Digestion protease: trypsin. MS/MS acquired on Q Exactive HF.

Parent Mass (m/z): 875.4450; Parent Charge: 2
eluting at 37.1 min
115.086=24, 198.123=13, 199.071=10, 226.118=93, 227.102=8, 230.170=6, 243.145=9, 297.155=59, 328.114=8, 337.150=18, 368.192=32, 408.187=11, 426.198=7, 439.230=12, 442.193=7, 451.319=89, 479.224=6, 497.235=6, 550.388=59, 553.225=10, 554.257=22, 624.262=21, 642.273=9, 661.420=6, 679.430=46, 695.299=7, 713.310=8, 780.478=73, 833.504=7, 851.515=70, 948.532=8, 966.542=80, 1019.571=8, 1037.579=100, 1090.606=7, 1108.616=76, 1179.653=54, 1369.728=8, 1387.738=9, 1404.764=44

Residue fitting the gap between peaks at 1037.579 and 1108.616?
With a residue mass of 71.037, alanine (A) matches the gap of 71.037.

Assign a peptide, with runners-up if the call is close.
ESEPQAAADATEVK(tmtpro) (confident, 99%)

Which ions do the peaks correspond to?
m/z 1037.579: y7
m/z 226.118: internal PQ
m/z 451.319: y1
m/z 966.542: y6
m/z 1108.616: y8
m/z 780.478: y4
m/z 851.515: y5
m/z 550.388: y2
m/z 297.155: internal PQA
m/z 1179.653: y9
m/z 679.430: y3
m/z 1404.764: y11
m/z 368.192: internal PQAA
m/z 554.257: internal PQAAAD
m/z 624.262: b6-H2O
m/z 198.123: internal PQ-CO
m/z 439.230: internal PQAAA
m/z 553.225: b5-H2O
m/z 199.071: b2-H2O
m/z 1387.738: y11-NH3
m/z 642.273: b6
m/z 713.310: b7
m/z 328.114: b3-H2O
m/z 948.532: y6-H2O
m/z 1019.571: y7-H2O
m/z 227.102: internal EP
m/z 426.198: internal EPQA
m/z 695.299: b7-H2O
m/z 1090.606: y8-H2O
m/z 833.504: y5-H2O
m/z 442.193: internal SEPQ
m/z 661.420: y3-H2O

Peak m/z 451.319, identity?
The peak at m/z 451.319 comes from y1, that is, the last residue (K), charge 1+.

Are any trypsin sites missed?
Zero.

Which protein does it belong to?
Brain acid soluble protein 1 (Basp1, Q05175), residues 39 to 52.

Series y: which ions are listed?
y1, y2, y3, y4, y5, y6, y7, y8, y9 and y11.